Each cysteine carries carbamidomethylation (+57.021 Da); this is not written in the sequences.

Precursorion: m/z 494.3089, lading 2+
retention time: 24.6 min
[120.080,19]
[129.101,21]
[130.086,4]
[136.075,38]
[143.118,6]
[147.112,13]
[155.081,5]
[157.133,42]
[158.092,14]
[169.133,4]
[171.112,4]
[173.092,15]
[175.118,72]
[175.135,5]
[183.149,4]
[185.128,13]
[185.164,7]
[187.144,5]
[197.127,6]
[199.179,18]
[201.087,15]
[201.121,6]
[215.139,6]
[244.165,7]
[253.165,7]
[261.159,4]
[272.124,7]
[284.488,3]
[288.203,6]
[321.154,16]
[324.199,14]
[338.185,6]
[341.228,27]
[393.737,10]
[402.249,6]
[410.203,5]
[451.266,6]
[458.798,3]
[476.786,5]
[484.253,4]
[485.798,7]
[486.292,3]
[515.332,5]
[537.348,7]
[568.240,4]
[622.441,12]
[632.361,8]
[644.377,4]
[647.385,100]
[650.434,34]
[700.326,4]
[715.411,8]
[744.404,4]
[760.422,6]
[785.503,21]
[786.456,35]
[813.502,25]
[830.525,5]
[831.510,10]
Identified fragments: [(136.08, "imm(Y)"), (157.13, "a2"), (158.09, "y1-NH3"), (169.13, "internal PV-CO"), (175.12, "y1"), (185.13, "b2"), (197.13, "internal PV"), (321.15, "y2-NH3"), (324.20, "y5^2"), (338.19, "y2"), (341.23, "b3"), (393.74, "y6-NH3^2"), (402.25, "y6^2"), (451.27, "y3"), (458.80, "y7^2"), (485.80, "p-NH3^2"), (537.35, "b5"), (622.44, "a6"), (647.39, "y5"), (650.43, "b6"), (785.50, "a7"), (786.46, "y6-NH3"), (813.50, "b7")]
Top candidate: ALRPVLYR
Estimated confidence: 0.99
Monoisotopic mass: 986.6025 Da | Mass error: +0.7 ppm | Explained intensity: 67% | Measured neutral mass: 986.603 Da | Order not fixed by the main ion series: P4-V5

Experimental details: The sample was obtained from Caenorhabditis elegans. Experimental condition: material: embryos; treatment: heat stress (26 °C); extract: GFP-Trap immunoprecipitation. Protease: trypsin. Which instrument and fragmentation? Orbitrap Exploris 480 and HCD.